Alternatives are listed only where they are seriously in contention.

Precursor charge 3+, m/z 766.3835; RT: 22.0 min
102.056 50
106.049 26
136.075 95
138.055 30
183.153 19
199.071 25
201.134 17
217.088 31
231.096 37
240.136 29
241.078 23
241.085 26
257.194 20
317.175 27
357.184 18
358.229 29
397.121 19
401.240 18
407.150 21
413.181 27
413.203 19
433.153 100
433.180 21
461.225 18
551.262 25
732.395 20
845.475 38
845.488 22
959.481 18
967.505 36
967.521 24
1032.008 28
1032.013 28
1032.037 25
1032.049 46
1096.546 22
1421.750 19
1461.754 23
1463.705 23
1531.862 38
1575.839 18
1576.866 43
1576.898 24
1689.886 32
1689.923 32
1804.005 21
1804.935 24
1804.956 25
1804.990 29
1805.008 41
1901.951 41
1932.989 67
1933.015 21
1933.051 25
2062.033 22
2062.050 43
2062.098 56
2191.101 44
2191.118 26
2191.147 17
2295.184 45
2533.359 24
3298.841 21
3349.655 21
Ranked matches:
* LPWEKKKYFQDLLDEEES 90%
PTMs: none
Elemental formula: C106H157N23O34
Calculated monoisotopic mass: 2296.1263 Da
Error: +1.0 ppm
Matched intensity: 25%
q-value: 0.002
Taxon: Homo sapiens
Precursor neutral mass: 2296.129 Da
Order taken from the database: L1-D11
Assigned peaks:
106.049,y1
732.395,b11²⁺
1576.866,b12
1689.923,b13
845.475,b13²⁺
1804.956,b14
967.505,b15²⁺
1032.037,b16²⁺
1096.546,b17²⁺
217.088,y2-H2O
183.153,a2
413.181,internal PWE
102.056,imm. E
136.075,imm. Y

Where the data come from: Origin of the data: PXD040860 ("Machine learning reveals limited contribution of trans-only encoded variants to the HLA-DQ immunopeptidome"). Organism(s): Homo sapiens. Conditions of this sample: run type: fraction series; strain: IHW09004; material: HLA-homozygous B lymphoblastoid cells; medium: RPMI with 15% fetal bovine serum and sodium pyruvate; extract: HLA-DQ-bound peptides (SPVL3 antibody affinity eluate); fraction: RP-HPLC fraction 23. No protease was added before measurement. The measurements were made on TripleTOF 5600.